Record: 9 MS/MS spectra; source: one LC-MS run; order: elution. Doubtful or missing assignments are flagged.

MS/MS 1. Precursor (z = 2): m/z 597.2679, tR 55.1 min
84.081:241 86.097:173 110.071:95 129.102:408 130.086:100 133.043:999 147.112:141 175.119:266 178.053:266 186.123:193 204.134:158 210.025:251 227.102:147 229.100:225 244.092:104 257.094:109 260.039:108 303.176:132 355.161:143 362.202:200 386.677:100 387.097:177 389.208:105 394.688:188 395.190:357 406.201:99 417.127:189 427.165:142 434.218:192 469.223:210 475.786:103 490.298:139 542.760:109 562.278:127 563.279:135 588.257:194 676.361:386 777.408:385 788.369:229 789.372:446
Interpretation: C(pyrocam)LC(cam)TGEKGTGK (likely)
Precursor neutral mass: 1192.521 Da
Annotated peaks:
133.043 → immonium C(cam)
129.102 → y1-H2O
676.361 → y7
777.408 → y8
84.081 → immonium K-NH3
229.100 → a2
469.223 → y9++
362.202 → y4
588.257 → p-H2O++
186.123 → y2-H2O
417.127 → b3
86.097 → immonium L/I
204.134 → y2
147.112 → y1
490.298 → y5
257.094 → b2
389.208 → y8++
130.086 → y1-NH3

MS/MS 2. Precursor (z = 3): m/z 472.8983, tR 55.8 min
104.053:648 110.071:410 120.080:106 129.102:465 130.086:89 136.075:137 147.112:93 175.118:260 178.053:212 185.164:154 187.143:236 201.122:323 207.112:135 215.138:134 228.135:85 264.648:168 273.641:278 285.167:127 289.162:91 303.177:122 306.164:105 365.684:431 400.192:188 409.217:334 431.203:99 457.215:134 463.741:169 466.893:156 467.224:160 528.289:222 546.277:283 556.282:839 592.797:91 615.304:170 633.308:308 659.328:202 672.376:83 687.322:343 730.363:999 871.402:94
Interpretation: QRN(deam)GVMPSHFSR (very likely)
Molecular formula: C59H93N21O18S
Calculated mass: 1415.6728 Da
Intensity explained: 68%
Bonds covered: 9 of 11
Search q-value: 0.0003
Precursor neutral mass: 1415.673 Da
Annotated peaks:
730.363 → y6
556.282 → b5
104.053 → immonium M
365.684 → y6++
110.071 → immonium H
687.322 → b6
409.217 → y3
633.308 → y5
546.277 → y4
273.641 → y4++
175.118 → y1
528.289 → a5
659.328 → a6
400.192 → b3
467.224 → p-NH3+++
466.893 → p-H2O+++
457.215 → b4
285.167 → b2
120.080 → immonium F
431.203 → y7++
871.402 → b8

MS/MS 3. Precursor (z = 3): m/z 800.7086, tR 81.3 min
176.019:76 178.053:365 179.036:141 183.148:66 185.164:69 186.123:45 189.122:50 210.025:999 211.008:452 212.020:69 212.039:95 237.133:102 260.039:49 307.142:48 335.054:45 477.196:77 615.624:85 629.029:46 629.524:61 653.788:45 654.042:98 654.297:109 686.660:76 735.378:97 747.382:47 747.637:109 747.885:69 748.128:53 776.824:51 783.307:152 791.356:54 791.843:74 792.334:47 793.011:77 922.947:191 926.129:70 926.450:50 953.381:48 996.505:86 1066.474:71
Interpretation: IQHN(deam)GNC(cam)QLNEENLSTKTEAV (toss-up) or IQHNGN(deam)C(cam)QLNEENLSTKTEAV (long shot)
Precursor neutral mass: 2399.104 Da
Annotated peaks for the first candidate:
735.378 → y7
477.196 → b8++
1066.474 → b9
776.824 → b13++
189.122 → y2
953.381 → b8

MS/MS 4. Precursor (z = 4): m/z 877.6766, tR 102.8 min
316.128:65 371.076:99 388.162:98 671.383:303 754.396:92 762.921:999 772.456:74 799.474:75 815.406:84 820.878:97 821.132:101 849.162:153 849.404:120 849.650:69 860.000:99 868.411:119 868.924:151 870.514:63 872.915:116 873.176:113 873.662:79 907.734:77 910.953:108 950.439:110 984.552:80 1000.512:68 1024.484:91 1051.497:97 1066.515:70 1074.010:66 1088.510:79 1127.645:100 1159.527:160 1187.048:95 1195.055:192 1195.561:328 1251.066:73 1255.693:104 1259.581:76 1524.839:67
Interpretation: ILESTLKSLDEC(cam)C(cam)HSESSTAC(cam)LNAKGPQLTR selected as M+2 (toss-up)
Precursor neutral mass: 3506.677 Da (M+2 peak)
Annotated peaks:
671.383 → y6
872.915 → p-NH3++++
950.439 → y25+++
984.552 → y9
907.734 → y24+++
799.474 → y7
870.514 → y8

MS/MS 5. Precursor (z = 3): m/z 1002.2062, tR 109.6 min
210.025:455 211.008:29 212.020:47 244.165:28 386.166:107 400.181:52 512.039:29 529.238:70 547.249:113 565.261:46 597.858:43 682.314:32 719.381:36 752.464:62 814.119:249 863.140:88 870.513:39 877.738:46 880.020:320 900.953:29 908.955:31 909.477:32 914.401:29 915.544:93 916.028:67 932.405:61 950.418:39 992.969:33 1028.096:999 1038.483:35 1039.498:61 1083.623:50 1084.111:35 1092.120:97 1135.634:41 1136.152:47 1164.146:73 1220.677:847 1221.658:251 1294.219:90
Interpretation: TSAGTFP(ox)GSQPQAPASPVLPARPPPPPLPR (toss-up)
Precursor neutral mass: 3003.597 Da
Annotated peaks:
1028.096 → y20++
1220.677 → y24++
880.020 → y17++
547.249 → b6-H2O
386.166 → internal P(ox)GSQ
1092.120 → y21++
915.544 → y18++
1294.219 → y25++
1164.146 → y23++
752.464 → y14++
932.405 → b10-H2O
400.181 → b5-H2O
1083.623 → y21-NH3++
565.261 → b6
597.858 → y11++
1135.634 → y22++
950.418 → b10
870.513 → y8

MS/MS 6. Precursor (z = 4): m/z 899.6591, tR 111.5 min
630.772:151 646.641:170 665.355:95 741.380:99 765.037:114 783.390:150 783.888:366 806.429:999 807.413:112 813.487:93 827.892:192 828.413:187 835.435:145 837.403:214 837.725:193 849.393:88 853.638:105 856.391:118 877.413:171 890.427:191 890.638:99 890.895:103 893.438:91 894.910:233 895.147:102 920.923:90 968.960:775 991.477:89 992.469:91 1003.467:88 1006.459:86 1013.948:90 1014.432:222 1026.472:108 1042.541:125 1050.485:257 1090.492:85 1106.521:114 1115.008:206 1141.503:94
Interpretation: IVHSLDYYN(deam)TC(cam)EYPNEDEMPNRC(cam)GIIHVR (toss-up) or IVHSLDYYNTC(cam)EYPNEDEMPNRC(cam)GIIHVR selected as M+1 (toss-up)
Precursor neutral mass: 3594.607 Da
Annotated peaks for the first candidate:
968.960 → y16++
1050.485 → y17++
1115.008 → y18++
828.413 → b7
1106.521 → b9
895.147 → p-H2O++++
741.380 → y12++
665.355 → b6
991.477 → b8

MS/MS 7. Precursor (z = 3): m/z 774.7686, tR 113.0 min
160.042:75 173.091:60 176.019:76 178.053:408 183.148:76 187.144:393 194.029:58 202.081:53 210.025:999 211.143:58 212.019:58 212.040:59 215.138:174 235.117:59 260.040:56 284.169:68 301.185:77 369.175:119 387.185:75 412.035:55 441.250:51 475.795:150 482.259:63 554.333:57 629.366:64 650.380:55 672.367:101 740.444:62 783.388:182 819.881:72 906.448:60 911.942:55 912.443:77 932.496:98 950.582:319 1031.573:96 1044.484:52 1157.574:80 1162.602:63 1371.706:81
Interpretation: TLEDGKKEAAASGLPLMVIIHK selected as M+1 (toss-up)
Precursor neutral mass: 2321.284 Da (M+1 peak)
Annotated peaks:
187.144 → a2
950.582 → y8
215.138 → b2
475.795 → y8++
1371.706 → b14
284.169 → y2
740.444 → y6
554.333 → internal PLMVI
441.250 → internal PLMV

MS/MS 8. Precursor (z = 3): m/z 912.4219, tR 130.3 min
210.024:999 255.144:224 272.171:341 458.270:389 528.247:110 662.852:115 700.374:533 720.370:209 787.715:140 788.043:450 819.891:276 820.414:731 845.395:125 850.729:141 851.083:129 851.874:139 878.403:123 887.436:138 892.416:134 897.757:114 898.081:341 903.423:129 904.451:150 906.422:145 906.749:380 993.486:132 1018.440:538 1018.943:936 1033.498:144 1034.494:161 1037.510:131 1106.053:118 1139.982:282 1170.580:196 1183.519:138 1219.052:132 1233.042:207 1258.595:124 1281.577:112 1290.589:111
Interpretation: MAGDETQPTRFAFVEFADQNSVPR with a sodium ion in place of a proton (+21.982 Da); the site is not settled (toss-up)
Precursor neutral mass: 2734.244 Da
Annotated peaks:
1018.943 → b18++ M+1
1018.440 → b18++
700.374 → y6
458.270 → y4
906.749 → p-NH3+++
272.171 → y2
255.144 → y2-NH3
1034.494 → y9 M+1
1033.498 → y9
851.874 → b15++

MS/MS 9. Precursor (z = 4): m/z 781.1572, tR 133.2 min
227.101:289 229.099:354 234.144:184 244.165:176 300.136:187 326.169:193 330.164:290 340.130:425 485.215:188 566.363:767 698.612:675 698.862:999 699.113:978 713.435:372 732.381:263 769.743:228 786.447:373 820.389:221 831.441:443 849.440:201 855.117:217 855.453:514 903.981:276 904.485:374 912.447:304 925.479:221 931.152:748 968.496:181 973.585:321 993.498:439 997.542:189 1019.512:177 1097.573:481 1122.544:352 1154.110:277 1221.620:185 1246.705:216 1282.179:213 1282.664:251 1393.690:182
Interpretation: SLEPMAGQLSNSVATKLTAVEGSMKENISK selected as M+1 (very likely)
Molecular formula: C131H226N36O47S2
Calculated mass: 3119.5843 Da
Intensity explained: 64%
Bonds covered: 13 of 29
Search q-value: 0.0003
Precursor neutral mass: 3120.600 Da (M+1 peak)
Annotated peaks:
698.862 → y27++++ M+1
699.113 → y27++++ M+2
931.152 → y27+++
698.612 → y27++++
855.453 → b17-H2O++
1097.573 → y21++
831.441 → y24+++
993.498 → y9
904.485 → y17++ M+1
1122.544 → y10
330.164 → b3
1154.110 → y22++
903.981 → y17++
769.743 → y22+++
925.479 → b27+++
855.117 → y25+++
1282.179 → y25++
849.440 → y7
485.215 → internal PMAGQ
300.136 → internal PMA
1221.620 → y11
234.144 → y2
1393.690 → y13

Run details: Species in the dataset: Homo sapiens and Mus musculus. Proteolysis: trypsin. Instrument for these spectra: Q Exactive.